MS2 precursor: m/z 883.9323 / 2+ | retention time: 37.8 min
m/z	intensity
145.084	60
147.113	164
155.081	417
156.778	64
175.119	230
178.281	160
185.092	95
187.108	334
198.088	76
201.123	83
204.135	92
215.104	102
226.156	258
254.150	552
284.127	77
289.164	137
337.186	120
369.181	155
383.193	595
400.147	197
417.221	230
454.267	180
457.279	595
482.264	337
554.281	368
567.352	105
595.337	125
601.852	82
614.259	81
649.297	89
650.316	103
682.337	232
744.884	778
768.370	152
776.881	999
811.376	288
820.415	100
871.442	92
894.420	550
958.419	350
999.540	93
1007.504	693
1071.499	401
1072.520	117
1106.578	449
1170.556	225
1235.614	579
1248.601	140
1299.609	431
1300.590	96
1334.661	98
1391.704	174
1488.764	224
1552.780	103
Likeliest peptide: DVPGVEVLM[Oxidation]EQHQNR - 0.99
Elemental formula: C73H119N23O26S; Calculated mass: 1765.8417 Da; Error: +4.7 ppm; Share of listed intensity explained: 72%; Observed mass: 1765.850 Da
Matched peaks: 175.12 = y1 +R; 289.16 = y2 +N; 417.22 = y3 +Q; 554.28 = y4 +H; 682.34 = y5 +Q; 811.38 = y6 +E; 958.42 = y7 +M[Oxidation]; 1071.50 = y8 +L; 1170.56 = y9 +V; 1299.61 = y10 +E; 650.32 = y10(2+); 1552.78 = y13 +PGV; 776.88 = y13(2+); 215.10 = b2 +DV; 369.18 = b4 +PG; 894.42 = y7-CH4SO; 1007.50 = y8-CH4SO; 1106.58 = y9-CH4SO; 1235.61 = y10-CH4SO; 1391.70 = y12-CH4SO; 1488.76 = y13-CH4SO; 744.88 = y13-CH4SO(2+); 768.37 = y13-NH3(2+); 187.11 = a2; 254.15 = VPG internal; 383.19 = PGVE internal; 482.26 = PGVEV internal

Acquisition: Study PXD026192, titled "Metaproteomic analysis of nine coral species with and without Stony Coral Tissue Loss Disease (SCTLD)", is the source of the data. Experimental condition: organism: Pseudodiploria clivosa; material: coral nubbin (tissue with skeleton). Digest: trypsin. Measured on Orbitrap Fusion Lumos.